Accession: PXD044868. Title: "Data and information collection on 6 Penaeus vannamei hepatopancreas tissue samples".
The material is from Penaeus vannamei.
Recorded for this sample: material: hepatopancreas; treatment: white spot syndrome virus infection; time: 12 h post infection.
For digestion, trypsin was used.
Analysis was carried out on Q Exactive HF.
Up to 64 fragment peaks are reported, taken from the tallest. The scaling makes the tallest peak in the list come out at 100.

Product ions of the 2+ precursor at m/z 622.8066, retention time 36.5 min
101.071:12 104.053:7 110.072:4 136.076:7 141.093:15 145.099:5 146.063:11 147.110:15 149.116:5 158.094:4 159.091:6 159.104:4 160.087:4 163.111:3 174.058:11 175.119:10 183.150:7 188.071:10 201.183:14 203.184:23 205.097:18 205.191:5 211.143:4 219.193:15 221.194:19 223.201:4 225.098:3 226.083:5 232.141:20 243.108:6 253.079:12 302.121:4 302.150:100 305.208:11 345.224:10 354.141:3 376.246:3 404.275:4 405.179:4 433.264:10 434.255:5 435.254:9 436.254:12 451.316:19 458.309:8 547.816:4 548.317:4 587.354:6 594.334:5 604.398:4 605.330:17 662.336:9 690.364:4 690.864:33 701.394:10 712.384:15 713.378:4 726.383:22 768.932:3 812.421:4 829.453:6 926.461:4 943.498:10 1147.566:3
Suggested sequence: [+42.0106]-MQNQNELLGR
Confidence: 99%
Alternative assignments: none
Modified residues: acetylation on the N-terminus; Calculated monoisotopic mass: 1243.5979 Da; Share of listed intensity explained: 20%; Backbone bonds with an ion: 9 of 9; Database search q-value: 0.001; Species: Penaeus vannamei; Residues whose order the peaks leave open: none
Identified fragments: Imm-Q (101.071), Imm-M (104.053), a(1) (146.063), y(1)-NH3 (158.094), b(1) (174.058), y(1) (175.119), y(2) (232.141), y(3) (345.224), y(4) (458.309), y(5) (587.354), y(6) (701.394), y(7)-NH3 (812.421), y(7) (829.453), y(8)-NH3 (926.461), y(8) (943.498)